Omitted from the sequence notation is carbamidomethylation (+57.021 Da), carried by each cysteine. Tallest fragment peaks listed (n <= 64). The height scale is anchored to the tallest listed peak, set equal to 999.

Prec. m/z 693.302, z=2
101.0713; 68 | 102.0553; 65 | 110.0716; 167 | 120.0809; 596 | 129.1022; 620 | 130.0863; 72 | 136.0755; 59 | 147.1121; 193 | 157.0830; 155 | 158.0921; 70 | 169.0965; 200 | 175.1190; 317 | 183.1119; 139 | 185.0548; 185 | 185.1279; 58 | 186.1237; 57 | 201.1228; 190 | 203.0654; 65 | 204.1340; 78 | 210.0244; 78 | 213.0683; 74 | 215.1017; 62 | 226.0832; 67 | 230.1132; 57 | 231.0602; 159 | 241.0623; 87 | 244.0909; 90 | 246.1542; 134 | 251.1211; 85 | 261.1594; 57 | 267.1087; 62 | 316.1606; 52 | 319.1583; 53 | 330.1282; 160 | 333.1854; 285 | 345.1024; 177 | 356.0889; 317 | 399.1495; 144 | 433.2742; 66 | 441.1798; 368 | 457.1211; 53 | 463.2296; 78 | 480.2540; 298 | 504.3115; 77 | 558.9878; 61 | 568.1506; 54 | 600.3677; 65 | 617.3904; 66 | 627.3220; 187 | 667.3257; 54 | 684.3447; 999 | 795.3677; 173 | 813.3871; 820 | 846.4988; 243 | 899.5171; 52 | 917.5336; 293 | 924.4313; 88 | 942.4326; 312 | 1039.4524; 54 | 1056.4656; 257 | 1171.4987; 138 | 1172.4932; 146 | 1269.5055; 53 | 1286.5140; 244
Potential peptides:
1) VN(deam)DNEEGFFSAR (0.99)
PTMs: deamidation on N2 | Formula: C59H84N16O23 | Monoisotopic mass: 1384.5895 Da | Bonds covered: 11 of 11 | Protein match: Fibrinogen beta chain (FGB, P02675) | Precursor neutral mass: 1384.589 Da
Peak annotations: 102.0553 imm(E); 120.0809 imm(F); 158.0921 y(1)-NH3; 175.1190 y(1); 203.0654 int(N(deam)D-CO); 215.1017 b(2); 226.0832 int(NE-H2O); 231.0602 int(N(deam)D); 244.0909 int(NE); 246.1542 y(2); 316.1606 y(3)-NH3; 330.1282 b(3); 333.1854 y(3); 345.1024 int(N(deam)DN); 463.2296 y(4)-NH3; 480.2540 y(4); 627.3220 y(5); 667.3257 y(6)-NH3; 684.3447 y(6); 795.3677 y(7)-H2O; 813.3871 y(7); 942.4326 y(8); 1039.4524 y(9)-NH3; 1056.4656 y(9); 1171.4987 y(10); 1172.4932 y(10) 13C; 1269.5055 y(11)-NH3; 1286.5140 y(11)

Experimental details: The sample comes from Homo sapiens. Conditions of this sample: material: peripheral blood mononuclear cell culture supernatant; treatment: untreated control; extract: secreted proteins; method: Q Exactive shotgun proteomics. MS2 fragmentation method: HCD.